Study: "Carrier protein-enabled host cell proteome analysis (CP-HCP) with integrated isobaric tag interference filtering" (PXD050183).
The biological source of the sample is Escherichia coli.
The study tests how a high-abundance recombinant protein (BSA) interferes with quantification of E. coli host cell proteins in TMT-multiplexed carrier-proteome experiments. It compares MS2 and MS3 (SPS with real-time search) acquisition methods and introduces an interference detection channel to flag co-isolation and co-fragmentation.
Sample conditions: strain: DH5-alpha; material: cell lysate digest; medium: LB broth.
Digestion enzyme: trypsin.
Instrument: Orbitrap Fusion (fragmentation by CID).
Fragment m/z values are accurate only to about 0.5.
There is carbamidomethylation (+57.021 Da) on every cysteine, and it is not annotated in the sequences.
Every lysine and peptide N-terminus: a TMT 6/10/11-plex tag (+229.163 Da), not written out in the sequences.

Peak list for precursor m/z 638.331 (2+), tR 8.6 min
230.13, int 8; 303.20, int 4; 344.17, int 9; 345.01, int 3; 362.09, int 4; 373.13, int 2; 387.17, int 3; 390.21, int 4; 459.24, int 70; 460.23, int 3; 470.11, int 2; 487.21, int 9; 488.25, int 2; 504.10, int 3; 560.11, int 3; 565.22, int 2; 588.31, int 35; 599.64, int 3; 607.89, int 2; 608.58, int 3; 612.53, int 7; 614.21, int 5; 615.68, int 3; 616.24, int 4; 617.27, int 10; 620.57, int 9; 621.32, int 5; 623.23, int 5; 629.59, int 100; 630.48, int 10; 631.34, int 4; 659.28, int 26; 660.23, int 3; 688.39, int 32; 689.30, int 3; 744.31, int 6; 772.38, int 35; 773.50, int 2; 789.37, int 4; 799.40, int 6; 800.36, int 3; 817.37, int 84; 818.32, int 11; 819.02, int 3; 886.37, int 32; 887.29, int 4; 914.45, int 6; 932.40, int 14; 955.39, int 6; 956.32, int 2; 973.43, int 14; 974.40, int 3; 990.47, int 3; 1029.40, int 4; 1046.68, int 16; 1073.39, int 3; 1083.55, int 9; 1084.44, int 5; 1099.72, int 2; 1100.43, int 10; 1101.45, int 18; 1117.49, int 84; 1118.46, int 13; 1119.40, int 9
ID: NDEALNSQR (99%)
Modifications: only the fixed ones
Share of listed intensity explained: 68%
Bond coverage: 8 of 8
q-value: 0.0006
Organism: Escherichia coli
Stretches of unproven order: none
What each peak is:
ion	m/z
y2	303.20
b1	344.17
y3-NH3	373.13
y3	390.21
b2	459.24
b2+i	460.23
y4-NH3	487.21
y4-NH3+i	488.25
b3	588.31
y5	617.27
precursor-H2O²⁺	629.59
b4	659.28
b4+i	660.23
y6	688.39
y6+i	689.30
b5	772.38
b5+i	773.50
y7-H2O	799.40
y7	817.37
y7+i	818.32
b6	886.37
b6+i	887.29
y8-H2O	914.45
y8	932.40
b7-H2O	955.39
b7	973.43
b7+i	974.40
b8-H2O	1083.55
b8	1101.45